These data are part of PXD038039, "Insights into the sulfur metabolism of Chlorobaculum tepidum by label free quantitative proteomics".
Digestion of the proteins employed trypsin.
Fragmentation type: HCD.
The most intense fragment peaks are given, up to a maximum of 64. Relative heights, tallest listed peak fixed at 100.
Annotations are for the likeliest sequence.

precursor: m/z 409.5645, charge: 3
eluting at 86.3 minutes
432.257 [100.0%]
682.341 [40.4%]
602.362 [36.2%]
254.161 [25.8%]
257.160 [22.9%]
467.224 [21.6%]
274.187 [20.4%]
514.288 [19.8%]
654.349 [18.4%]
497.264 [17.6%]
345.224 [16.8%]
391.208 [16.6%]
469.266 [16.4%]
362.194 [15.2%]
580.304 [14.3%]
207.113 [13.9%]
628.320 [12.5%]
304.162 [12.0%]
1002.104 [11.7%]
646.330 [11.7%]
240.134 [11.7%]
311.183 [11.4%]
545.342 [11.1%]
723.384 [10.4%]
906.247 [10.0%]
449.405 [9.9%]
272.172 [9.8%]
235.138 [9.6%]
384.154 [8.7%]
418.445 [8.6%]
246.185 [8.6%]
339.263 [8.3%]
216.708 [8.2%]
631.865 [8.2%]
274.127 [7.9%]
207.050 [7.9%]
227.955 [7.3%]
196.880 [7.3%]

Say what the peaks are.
{"b2": 254.161, "y2-NH3": 257.160, "y2": 274.187, "b5-H2O++": 304.162, "b3": 311.183, "y3": 345.224, "y4": 432.257, "a4": 469.266, "b4": 497.264, "y5": 545.342, "y6": 602.362, "a6": 654.349, "b6": 682.341}

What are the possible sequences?
  RPGWQGISAVR, almost certain

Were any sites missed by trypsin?
None present.

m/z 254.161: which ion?
That peak, m/z 254.161, is b2: the first 2 residues (RP), charge 1+.

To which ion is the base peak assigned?
The ion y4 accounts for m/z 432.257: the last 4 residues (SAVR), charge 1+.

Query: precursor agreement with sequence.
The calculated m/z comes out at 409.5633, for an error of +3.0 ppm.